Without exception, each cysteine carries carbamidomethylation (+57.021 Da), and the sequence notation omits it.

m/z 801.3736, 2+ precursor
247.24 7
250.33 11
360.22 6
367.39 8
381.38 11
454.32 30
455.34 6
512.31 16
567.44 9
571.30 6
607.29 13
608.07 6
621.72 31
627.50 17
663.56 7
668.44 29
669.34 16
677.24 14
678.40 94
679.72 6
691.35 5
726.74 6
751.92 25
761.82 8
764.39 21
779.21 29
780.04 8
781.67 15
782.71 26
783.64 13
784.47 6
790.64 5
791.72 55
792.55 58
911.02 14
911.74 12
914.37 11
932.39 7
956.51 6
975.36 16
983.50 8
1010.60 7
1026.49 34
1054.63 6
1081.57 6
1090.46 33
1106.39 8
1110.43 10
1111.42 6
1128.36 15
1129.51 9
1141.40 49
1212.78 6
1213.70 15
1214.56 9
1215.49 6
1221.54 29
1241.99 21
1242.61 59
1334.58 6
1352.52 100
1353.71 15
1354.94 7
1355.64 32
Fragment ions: y8+ 1010.60 | y9+ 1081.57 | b8+ 983.50 | y6-H2O+ 764.39 | parent-H2O++ 792.55
Candidate: DEYLADLYHFSTK (favoured)
Precursor neutral mass: 1600.733 Da

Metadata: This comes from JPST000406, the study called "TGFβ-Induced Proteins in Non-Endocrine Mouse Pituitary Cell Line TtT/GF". The sample derives from Mus musculus. Digestion protease: trypsin. The instrument used was LTQ Orbitrap. The fragment scans are low resolution (about ±0.5 m/z).